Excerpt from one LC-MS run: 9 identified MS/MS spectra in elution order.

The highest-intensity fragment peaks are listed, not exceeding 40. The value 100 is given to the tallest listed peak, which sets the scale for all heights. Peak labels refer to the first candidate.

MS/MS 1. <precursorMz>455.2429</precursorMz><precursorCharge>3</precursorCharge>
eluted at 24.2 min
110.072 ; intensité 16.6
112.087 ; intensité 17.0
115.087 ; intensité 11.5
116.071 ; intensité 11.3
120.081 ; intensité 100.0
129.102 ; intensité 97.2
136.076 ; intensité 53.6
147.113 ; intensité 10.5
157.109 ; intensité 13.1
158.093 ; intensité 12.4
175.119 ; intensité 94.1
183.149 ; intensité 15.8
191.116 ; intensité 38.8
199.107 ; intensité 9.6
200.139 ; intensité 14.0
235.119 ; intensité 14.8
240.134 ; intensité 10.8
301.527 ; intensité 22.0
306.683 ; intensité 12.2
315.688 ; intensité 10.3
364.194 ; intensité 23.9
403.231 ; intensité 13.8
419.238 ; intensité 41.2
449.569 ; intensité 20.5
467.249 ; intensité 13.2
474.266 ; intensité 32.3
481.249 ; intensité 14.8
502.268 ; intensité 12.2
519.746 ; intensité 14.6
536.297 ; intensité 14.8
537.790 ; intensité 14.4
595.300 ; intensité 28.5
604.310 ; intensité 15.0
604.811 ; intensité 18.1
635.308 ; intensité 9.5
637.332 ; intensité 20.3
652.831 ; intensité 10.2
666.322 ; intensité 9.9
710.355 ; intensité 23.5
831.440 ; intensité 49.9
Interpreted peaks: y1 (175.119), y3 (403.231), y4 (474.266), y5 (637.332), y10++ (604.310), b5++ (306.683), b6++ (364.194), b8++ (481.249), b9++ (537.790), b10++ (595.300), y1-H2O (157.109), y1-NH3 (158.093), b6-NH3 (710.355), p-NH3+++ (449.569), immonium R-NH3 (112.087), immonium Y (136.076), y10++ iso1 (604.811)
Sequences that fit:
  RLADRDYALDR (secure)

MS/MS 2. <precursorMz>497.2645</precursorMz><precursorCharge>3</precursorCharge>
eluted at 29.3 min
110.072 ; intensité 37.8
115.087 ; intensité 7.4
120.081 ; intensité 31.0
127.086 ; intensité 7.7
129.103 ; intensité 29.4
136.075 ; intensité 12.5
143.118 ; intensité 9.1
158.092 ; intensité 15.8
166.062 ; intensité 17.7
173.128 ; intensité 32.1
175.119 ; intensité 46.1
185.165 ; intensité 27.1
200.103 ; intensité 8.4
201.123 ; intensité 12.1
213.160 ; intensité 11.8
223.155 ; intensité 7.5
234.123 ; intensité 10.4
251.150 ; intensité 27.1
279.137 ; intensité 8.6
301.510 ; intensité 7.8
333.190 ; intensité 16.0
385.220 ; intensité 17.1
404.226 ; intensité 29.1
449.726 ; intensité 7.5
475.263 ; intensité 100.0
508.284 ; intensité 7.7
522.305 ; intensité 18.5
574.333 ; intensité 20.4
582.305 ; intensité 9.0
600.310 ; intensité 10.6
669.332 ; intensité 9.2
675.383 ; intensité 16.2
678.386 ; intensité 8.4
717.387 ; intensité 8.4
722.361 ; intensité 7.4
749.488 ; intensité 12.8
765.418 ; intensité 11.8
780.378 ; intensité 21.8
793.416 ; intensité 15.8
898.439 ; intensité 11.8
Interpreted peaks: y1 (175.119), y3 (333.190), y4 (404.226), y5 (475.263), y6 (574.333), y7 (675.383), b2 (251.150), b5 (600.310), y1-NH3 (158.092), b5-H2O (582.305), b6-H2O (669.332), b8-H2O (898.439), b8-H2O++ (449.726), a2 (223.155), internal TV-CO (173.128), internal TV (201.123), immonium H (110.072), immonium F (120.081)
Sequences that fit:
  IHTTFSQTVAATGR (secure)

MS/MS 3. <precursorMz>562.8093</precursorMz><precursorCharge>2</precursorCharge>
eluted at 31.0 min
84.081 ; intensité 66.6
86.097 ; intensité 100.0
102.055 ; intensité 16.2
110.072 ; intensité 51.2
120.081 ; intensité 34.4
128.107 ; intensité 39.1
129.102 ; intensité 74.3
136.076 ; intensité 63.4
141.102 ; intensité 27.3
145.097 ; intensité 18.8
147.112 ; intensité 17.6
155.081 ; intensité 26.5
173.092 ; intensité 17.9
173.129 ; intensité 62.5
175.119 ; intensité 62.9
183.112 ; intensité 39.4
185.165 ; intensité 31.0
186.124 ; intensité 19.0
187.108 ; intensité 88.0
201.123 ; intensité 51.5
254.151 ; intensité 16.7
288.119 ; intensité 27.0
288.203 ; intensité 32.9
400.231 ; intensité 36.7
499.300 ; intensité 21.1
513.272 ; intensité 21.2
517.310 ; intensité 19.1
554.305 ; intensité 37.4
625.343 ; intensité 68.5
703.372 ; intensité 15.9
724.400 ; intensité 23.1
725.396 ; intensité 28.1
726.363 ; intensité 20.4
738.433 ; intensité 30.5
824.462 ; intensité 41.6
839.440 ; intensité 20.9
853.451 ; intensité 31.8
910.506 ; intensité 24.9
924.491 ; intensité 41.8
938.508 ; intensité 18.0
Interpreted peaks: y1 (175.119), y2 (288.203), y4 (554.305), y5 (625.343), y6 (738.433), y7 (853.451), y8 (924.491), y9++ (513.272), b2 (201.123), b2-H2O (183.112), b3-H2O (254.151), a2 (173.129), internal TA-CO (145.097), internal TA-H2O (155.081), internal TA (173.092), internal TAD (288.119), immonium L/I (86.097), immonium E (102.055), immonium H (110.072)
Sequences that fit:
  VTADIAHELR (secure)

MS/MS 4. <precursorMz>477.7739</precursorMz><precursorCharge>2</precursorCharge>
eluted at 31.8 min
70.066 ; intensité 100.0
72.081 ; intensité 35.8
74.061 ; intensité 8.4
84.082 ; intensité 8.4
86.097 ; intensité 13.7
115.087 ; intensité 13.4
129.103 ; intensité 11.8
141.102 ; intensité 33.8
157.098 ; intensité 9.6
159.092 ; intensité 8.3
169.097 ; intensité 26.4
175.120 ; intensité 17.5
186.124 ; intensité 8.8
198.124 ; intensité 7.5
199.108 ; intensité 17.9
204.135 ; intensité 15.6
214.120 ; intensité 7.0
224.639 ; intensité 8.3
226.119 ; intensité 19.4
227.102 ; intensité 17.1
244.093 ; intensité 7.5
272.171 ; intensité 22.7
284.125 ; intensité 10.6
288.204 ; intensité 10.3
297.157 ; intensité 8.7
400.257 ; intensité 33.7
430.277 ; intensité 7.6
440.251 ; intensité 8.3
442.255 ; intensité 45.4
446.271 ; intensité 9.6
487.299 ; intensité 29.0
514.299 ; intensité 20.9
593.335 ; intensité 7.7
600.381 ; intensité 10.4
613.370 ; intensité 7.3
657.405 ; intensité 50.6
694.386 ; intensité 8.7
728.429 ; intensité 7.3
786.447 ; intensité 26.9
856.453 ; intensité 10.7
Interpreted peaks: y1 (175.120), y4 (430.277), y5 (487.299), y6 (600.381), y7 (657.405), y8 (786.447), y9++ (442.255), b2 (169.097), a2 (141.102), internal PE-CO (199.108), internal PE (227.102), internal PEG (284.125), immonium P (70.066), immonium V (72.081), immonium L/I (86.097)
Sequences that fit:
  APEGLGGVVR (secure)
Apparently also in the isolation window: VGGEVPELR, 2+, precursor 478.26. Ions: b2 (157.098), b3 (214.120), y2 (288.204), y4 (514.299), y5 (613.370), y8 (856.453)

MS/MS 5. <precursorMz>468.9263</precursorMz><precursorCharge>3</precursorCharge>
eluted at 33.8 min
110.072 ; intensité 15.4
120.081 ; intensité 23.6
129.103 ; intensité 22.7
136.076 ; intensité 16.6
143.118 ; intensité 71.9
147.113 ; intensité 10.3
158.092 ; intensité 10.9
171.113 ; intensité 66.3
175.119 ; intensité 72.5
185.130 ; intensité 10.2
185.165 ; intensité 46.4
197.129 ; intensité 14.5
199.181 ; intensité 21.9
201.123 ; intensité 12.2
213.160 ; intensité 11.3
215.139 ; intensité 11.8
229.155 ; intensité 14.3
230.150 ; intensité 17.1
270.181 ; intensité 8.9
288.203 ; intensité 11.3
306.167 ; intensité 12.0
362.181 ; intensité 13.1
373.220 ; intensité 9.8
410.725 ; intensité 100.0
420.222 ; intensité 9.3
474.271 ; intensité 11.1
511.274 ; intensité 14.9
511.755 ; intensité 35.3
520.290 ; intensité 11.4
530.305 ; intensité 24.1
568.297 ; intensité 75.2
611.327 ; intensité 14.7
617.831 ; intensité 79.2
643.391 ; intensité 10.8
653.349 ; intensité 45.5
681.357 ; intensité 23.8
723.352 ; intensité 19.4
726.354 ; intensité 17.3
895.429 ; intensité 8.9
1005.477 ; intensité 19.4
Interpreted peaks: y1 (175.119), y3 (373.220), y4 (520.290), y7++ (410.725), y9++ (511.755), y10++ (568.297), y11++ (617.831), y12++ (653.349), b2 (171.113), b3 (270.181), y1-NH3 (158.092), y9-NH3 (1005.477), a2 (143.118), internal VL-CO (185.165), internal LS (201.123), internal VL (213.160), immonium F (120.081)
Sequences that fit:
  VAVLSDGSRFPTR (secure)

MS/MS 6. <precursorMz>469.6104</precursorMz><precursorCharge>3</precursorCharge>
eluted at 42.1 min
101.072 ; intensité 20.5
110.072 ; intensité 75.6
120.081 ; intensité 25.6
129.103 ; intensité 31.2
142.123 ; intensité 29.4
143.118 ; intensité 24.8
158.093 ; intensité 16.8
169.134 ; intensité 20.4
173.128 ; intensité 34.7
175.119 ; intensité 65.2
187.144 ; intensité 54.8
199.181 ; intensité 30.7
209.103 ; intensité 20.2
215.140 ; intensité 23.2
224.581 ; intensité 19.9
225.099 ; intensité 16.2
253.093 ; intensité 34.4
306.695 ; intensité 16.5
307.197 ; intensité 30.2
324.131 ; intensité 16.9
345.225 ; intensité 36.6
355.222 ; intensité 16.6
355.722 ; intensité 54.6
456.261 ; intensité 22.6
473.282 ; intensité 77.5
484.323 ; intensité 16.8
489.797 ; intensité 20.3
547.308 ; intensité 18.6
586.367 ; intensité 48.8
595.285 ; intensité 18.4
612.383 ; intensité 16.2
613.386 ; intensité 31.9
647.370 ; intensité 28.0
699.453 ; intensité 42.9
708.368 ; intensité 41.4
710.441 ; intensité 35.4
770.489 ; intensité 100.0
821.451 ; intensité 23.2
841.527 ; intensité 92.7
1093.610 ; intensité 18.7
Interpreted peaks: y1 (175.119), y3 (345.225), y4 (473.282), y5 (586.367), y6 (699.453), y7 (770.489), y8 (841.527), y9++ (489.797), y10 (1093.610), y10++ (547.308), y12++ (647.370), b2 (215.140), b7 (708.368), b8 (821.451), y1-NH3 (158.093), y4-NH3 (456.261), a2 (187.144), internal HA (209.103), internal DH-CO (225.099), internal DH (253.093), internal DHA (324.131), immonium Q (101.072), immonium H (110.072)
Sequences that fit:
  ITVDHAALIQGLR (secure)

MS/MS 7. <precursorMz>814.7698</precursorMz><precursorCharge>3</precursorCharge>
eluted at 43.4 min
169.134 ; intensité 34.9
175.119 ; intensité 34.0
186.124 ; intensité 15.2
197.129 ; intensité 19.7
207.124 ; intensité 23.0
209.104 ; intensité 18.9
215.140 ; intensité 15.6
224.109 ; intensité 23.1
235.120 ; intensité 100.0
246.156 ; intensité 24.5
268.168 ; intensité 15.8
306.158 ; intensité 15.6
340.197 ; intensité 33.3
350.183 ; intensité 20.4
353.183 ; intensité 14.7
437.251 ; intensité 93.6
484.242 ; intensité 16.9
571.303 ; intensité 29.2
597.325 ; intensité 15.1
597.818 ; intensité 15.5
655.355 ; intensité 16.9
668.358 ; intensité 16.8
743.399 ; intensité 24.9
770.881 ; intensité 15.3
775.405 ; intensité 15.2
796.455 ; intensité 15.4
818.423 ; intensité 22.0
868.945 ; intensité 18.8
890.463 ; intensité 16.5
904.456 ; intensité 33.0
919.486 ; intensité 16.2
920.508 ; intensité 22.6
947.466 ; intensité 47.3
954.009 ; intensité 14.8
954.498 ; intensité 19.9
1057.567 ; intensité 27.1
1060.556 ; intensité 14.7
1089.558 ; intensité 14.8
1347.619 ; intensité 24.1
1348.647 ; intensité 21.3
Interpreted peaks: y3 (340.197), y4 (437.251), y17++ (919.486), b3 (268.168), b9 (920.508), b10 (1057.567), b11++ (597.818), b14++ (770.881), b16++ (868.945), b17++ (904.456), b18++ (954.009), internal PHA (306.158)
Sequences that fit:
  IGPVTHAMIHHVSC[Carbamidomethyl]PVAVVPHAL (secure)

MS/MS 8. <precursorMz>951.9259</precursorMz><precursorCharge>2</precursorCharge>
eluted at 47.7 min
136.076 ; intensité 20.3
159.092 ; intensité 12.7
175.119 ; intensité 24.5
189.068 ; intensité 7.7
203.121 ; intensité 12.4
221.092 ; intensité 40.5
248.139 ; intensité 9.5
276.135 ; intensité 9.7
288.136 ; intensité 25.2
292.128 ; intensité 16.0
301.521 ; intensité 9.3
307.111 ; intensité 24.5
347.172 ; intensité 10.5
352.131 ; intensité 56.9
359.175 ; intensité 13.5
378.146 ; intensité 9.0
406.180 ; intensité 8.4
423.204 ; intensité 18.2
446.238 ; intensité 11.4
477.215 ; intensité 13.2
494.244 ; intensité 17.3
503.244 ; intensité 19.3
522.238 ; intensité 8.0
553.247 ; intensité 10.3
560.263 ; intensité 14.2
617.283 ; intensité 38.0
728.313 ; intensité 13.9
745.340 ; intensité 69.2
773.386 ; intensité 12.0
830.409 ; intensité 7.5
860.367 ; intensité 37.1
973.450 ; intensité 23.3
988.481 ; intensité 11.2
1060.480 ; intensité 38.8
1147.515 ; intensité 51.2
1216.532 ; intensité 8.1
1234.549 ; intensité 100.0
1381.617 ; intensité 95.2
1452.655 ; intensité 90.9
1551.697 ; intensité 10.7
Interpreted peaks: y1 (175.119), y4 (503.244), y5 (560.263), y6 (617.283), y7 (745.340), y8 (860.367), y9 (973.450), y10 (1060.480), y11 (1147.515), y12 (1234.549), y13 (1381.617), y14 (1452.655), b2 (221.092), b3 (352.131), b5 (522.238), y7-NH3 (728.313), y12-H2O (1216.532), a5 (494.244), internal GM (189.068), internal GMV (288.136), internal GMVA (359.175), immonium Y (136.076)
Sequences that fit:
  YGMVAFSSSLDQGGPC[Carbamidomethyl]AR (secure)

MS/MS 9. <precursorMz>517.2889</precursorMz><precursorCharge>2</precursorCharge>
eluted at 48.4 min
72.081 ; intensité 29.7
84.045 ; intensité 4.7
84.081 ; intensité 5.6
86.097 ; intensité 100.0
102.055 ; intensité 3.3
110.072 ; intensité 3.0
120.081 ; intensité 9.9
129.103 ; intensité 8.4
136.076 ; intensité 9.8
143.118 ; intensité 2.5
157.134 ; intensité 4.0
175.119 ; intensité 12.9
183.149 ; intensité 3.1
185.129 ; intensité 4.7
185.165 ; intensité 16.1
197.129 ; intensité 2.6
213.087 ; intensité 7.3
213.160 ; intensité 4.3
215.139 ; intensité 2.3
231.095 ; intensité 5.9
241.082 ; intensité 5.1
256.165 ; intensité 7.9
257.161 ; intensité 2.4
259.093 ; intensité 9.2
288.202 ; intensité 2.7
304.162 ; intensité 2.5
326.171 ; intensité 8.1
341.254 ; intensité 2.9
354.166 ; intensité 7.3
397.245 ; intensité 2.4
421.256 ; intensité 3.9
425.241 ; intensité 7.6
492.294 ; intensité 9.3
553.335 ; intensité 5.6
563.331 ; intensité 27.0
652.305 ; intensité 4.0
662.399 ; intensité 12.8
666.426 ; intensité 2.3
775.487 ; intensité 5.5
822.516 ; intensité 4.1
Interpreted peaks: y1 (175.119), y3 (421.256), y4 (492.294), y5 (563.331), y6 (662.399), y7 (775.487), b2 (259.093), y2-NH3 (257.161), b2-H2O (241.082), b3-H2O (354.166), a1 (102.055), a2 (231.095), internal LV-CO (185.165), internal LV (213.160), immonium V (72.081), immonium E-H2O (84.045), immonium L/I (86.097), immonium F (120.081)
Sequences that fit:
  EELVAAFVR (secure)

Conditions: The sample was prepared from Streptomyces peucetius subsp. caesius. Protein digestion was performed with trypsin. Instrument and fragmentation method: Q Exactive HF, HCD.